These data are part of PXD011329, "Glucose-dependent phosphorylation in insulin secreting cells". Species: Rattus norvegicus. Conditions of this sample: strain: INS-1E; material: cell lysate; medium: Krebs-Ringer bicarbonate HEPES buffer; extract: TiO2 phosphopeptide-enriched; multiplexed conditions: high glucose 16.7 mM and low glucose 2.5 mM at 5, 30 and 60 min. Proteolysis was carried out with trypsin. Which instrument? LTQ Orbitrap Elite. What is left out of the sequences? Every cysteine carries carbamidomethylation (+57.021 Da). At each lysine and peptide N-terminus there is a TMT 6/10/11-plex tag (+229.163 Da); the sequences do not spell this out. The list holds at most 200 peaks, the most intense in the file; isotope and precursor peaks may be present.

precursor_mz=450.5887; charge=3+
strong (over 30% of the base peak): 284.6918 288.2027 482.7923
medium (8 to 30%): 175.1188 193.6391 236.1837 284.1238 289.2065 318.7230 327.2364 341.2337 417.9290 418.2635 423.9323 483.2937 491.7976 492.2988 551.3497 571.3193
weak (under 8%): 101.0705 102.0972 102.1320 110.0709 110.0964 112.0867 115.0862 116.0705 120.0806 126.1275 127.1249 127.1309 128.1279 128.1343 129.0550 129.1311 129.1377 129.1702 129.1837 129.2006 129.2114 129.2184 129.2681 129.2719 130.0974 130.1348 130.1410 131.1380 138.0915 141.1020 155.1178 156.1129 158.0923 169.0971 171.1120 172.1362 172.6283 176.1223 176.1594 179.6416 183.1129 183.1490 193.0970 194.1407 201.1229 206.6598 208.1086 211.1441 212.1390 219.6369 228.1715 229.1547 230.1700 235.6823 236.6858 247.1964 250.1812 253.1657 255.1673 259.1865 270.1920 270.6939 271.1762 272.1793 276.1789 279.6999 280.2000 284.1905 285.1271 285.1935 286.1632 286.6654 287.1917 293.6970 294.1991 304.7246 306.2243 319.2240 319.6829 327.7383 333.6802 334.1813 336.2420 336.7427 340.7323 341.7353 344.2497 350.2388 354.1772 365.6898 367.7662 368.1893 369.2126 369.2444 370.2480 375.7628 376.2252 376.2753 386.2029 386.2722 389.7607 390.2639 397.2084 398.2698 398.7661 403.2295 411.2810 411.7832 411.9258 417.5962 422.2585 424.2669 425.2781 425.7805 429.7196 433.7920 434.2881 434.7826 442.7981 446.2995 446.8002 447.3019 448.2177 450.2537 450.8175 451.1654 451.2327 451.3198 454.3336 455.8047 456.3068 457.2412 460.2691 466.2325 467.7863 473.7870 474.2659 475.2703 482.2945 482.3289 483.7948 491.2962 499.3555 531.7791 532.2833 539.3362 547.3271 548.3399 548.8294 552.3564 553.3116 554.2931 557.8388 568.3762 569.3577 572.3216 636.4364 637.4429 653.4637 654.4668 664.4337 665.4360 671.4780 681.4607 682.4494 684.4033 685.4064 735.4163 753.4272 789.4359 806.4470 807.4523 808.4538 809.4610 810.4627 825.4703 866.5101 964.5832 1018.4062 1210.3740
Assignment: RLS[+79.9663]LPADIR 0.99
Chemical formula: C53[13C]4H102N16[15N]O18P; Precursor mass error: +0.9 ppm; Cleavages seen: 8 of 8; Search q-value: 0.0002; Precursor neutral mass: 1348.744 Da
Peak labels: 175.1188 y1+; 288.2027 y2+; 403.2295 y3+; 474.2659 y4+; 571.3193 y5+; 286.1632 y5++; 684.4033 y6+; 386.2722 b1+; 193.6391 b1++; 499.3555 b2+; 250.1812 b2++; 333.6802 b3++; 531.7791 b7++; 158.0923 y1-NH3+; 270.1920 y2-H2O+; 271.1762 y2-NH3+; 386.2029 y3-NH3+; 457.2412 y4-NH3+; 553.3116 y5-H2O+; 554.2931 y5-NH3+; 753.4272 y7-H3PO4+; 866.5101 y8-H3PO4+; 482.3289 b2-NH3+; 568.3762 b3-H3PO4+; 284.6918 b3-H3PO4++; 681.4607 b4-H3PO4+; 341.2337 b4-H3PO4++; 389.7607 b5-H3PO4++; 425.2781 b6-H3PO4++; 964.5832 b7-H3PO4+; 482.7923 b7-H3PO4++; 539.3362 b8-H3PO4++; 417.9290 p-H3PO4+++; 141.1020 internal-PA-CO; 169.0971 internal-PA; 183.1490 internal-LP-CO; 211.1441 internal-LP; 284.1238 internal-PAD; 397.2084 internal-LPAD; 112.0867 Imm-R-NH3; 230.1700 whole tag; 126.1275 reporter; 127.1249 reporter; 127.1309 reporter; 128.1279 reporter; 128.1343 reporter; 129.1311 reporter; 129.1377 reporter; 130.1348 reporter; 130.1410 reporter; 131.1380 reporter; 176.1223 y1+ 13C; 194.1407 b1++ 13C; 272.1793 y2-NH3+ 13C; 285.1271 internal-PAD 13C; 285.1935 b3-H3PO4++ 13C; 286.6654 y5++ 13C; 289.2065 y2+ 13C; 334.1813 b3++ 13C; 341.7353 b4-H3PO4++ 13C; 390.2639 b5-H3PO4++ 13C; 418.2635 p-H3PO4+++ 13C; 425.7805 b6-H3PO4++ 13C; 475.2703 y4+ 13C; 483.2937 b7-H3PO4++ 13C; 483.7948 b7-H3PO4++ 13C2; 532.2833 b7++ 13C; 572.3216 y5+ 13C; 685.4064 y6+ 13C